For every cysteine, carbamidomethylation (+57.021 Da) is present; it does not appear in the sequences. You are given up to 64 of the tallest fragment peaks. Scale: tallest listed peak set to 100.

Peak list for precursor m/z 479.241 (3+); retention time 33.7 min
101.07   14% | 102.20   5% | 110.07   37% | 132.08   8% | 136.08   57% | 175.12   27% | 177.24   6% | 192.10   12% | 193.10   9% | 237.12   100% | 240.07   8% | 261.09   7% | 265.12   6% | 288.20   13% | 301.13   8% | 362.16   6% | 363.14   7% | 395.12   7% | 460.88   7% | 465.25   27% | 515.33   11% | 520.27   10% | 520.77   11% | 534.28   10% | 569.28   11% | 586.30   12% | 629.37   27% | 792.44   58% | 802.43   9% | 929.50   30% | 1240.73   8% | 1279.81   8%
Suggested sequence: TYNQHYNNLLR (confident, 99%)
Modified residues: none
Share of listed intensity explained: 76%
Bonds covered: 7 of 10
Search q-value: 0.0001
Protein: Stimulator of interferon genes protein (STING1, Q86WV6)
Protein's organism: Homo sapiens
Measured neutral mass: 1434.701 Da
Fragment ions: 237.12 is a2, 792.44 is y6, 136.08 is imm(Y), 110.07 is imm(H), 929.50 is y7, 629.37 is y5, 465.25 is y7²⁺, 175.12 is y1, 101.07 is imm(Q), 288.20 is y2, 586.30 is y9²⁺, 520.77 is y8-NH3²⁺, 515.33 is y4, 301.13 is internal HY, 265.12 is b2

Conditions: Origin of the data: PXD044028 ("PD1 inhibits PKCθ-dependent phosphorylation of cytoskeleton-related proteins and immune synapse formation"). The sample derives from Homo sapiens. The study asks which intracellular pathways PD1 engagement targets in primary human T cells, using phosphoproteomics and PKCθ co-immunoprecipitation. These runs are PKCθ immunoprecipitates from CD4 T cells triggered with TCR-stimulatory beads carrying PDL1 (PD1 triggering) or a control protein (TACI). Sample details: material: primary CD4 T cells; extract: anti-PKCθ immunoprecipitation. The proteins underwent trypsin digestion.